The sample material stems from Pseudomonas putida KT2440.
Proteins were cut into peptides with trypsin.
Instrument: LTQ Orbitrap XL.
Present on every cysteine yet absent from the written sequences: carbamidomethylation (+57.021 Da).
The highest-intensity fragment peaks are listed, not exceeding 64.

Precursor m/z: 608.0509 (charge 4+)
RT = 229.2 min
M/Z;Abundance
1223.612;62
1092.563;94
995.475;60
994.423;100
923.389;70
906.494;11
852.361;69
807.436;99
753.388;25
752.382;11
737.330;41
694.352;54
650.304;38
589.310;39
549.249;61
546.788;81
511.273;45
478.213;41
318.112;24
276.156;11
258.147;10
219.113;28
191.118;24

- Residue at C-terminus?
  K = lysine.

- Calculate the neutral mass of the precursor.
  2428.174 Da, found by subtracting 1.00728 from the m/z and multiplying the difference by 4.

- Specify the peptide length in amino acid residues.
  Its length is 24 residues.

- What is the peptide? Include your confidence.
  LASHGLDLVDAMVIAADSTASDEK
Posterior probability: 0.99
Could also be: none in contention

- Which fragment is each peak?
  258.147 = y2-H2O, 276.156 = y2, 318.112 = internal-DAM, 478.213 = y4, 511.273 = b10(2+), 546.788 = b11(2+), 549.249 = y5, 650.304 = y6, 694.352 = b7, 737.330 = y7, 807.436 = b8, 852.361 = y8, 906.494 = b9, 923.389 = y9, 994.423 = y10, 1092.563 = b11, 1223.612 = b12

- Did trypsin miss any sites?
  No site was missed.

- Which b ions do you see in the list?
  b7, b8, b9, b10, b11 and b12.

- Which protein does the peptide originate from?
  Dihydroxy-acid dehydratase (ilvD, Q88CQ2), residues 155 to 178.

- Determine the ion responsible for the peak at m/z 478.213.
  mz=478.213; ion=y4; description=the last 4 residues (SDEK), charge 1+